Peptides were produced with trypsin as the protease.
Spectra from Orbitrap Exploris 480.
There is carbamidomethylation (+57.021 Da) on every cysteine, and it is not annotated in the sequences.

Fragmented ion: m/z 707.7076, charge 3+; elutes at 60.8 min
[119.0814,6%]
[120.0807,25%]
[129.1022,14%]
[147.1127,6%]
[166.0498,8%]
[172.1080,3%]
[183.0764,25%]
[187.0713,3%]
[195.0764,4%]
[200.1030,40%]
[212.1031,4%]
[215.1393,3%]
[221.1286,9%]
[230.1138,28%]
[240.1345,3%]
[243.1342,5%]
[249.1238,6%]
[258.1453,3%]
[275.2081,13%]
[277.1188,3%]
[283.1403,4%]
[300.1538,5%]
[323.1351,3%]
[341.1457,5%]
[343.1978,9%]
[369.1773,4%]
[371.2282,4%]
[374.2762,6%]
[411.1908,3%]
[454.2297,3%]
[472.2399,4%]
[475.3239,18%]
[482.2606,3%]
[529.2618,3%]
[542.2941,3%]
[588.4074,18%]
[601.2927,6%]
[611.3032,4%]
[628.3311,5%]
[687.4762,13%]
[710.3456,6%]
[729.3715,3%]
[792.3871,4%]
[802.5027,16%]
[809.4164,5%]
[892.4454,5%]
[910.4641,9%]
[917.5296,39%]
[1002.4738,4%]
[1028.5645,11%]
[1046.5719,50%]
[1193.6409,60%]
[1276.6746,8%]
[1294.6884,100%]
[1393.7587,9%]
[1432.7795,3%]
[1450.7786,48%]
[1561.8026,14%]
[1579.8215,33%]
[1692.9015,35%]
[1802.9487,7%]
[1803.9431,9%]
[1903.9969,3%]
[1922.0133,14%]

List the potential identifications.
AQTQLEGVTFEDDVLTVKK (confident, 99%)

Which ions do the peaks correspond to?
- 120.0807: F immonium
- 129.1022: y1-H2O
- 147.1127: y1
- 172.1080: a2
- 183.0764: b2-NH3
- 187.0713: internal EG
- 200.1030: b2
- 212.1031: internal QT-H2O
- 215.1393: internal LT
- 221.1286: internal TF-CO
- 230.1138: internal QT
- 240.1345: internal GVT-H2O
- 243.1342: internal LE
- 249.1238: internal TF
- 258.1453: internal GVT
- 275.2081: y2
- 277.1188: internal FE
- 283.1403: b3-H2O
- 300.1538: internal LEG
- 343.1978: internal TQL
- 374.2762: y3
- 472.2399: internal TQLE
- 475.3239: y4
- 542.2941: b5
- 588.4074: y5
- 687.4762: y6
- 710.3456: b7-H2O
- 802.5027: y7
- 809.4164: b8-H2O
- 910.4641: b9-H2O
- 917.5296: y8
- 1028.5645: y9-H2O
- 1046.5719: y9
- 1193.6409: y10
- 1276.6746: y11-H2O
- 1294.6884: y11
- 1393.7587: y12
- 1432.7795: y13-H2O
- 1450.7786: y13
- 1561.8026: y14-H2O
- 1579.8215: y14
- 1692.9015: y15
- 1802.9487: y16-H2O
- 1803.9431: y16-NH3
- 1903.9969: y17-H2O
- 1922.0133: y17

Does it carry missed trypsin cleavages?
Yes, 1; the enzyme did not cut after K18.

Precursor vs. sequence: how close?
The error is +0.4 ppm, given a calculated m/z of 707.7073.